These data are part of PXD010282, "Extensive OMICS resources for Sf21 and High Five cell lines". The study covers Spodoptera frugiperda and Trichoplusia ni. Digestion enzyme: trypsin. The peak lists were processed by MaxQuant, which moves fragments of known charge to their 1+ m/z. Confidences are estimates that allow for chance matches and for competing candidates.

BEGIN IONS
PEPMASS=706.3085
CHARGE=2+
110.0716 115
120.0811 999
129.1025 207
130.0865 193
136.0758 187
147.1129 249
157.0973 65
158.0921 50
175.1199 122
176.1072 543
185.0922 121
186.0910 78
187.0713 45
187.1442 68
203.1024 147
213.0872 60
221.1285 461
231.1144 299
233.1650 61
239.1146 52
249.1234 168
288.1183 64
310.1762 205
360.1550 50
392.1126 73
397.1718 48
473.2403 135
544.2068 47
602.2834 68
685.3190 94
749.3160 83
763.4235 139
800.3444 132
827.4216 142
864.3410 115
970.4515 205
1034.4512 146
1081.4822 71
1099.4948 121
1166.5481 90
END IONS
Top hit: FTEGLDM(+15.99)EYYK (0.99)
Chemical formula: C64H90N12O22S; Precursor error: +0.8 ppm; Bond coverage: 8 of 10; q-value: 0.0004; Stretches of unproven order: F1-T2, G4-L5
Peak assignments:
120.0811  immonium F
129.1025  y1-H2O
130.0865  y1-NH3
136.0758  immonium Y
147.1129  y1
187.0713  int. EG
221.1285  a2
231.1144  b2-H2O
249.1234  b2
288.1183  int. TEG
310.1762  y2
360.1550  b3-H2O
392.1126  int. DM(+15.99)E
473.2403  y3
602.2834  y4
685.3190  y5-CH4SO
749.3160  y5
800.3444  y6-CH4SO
864.3410  y6
970.4515  y8-CH4SO
1034.4512  y8
1099.4948  y9-CH4SO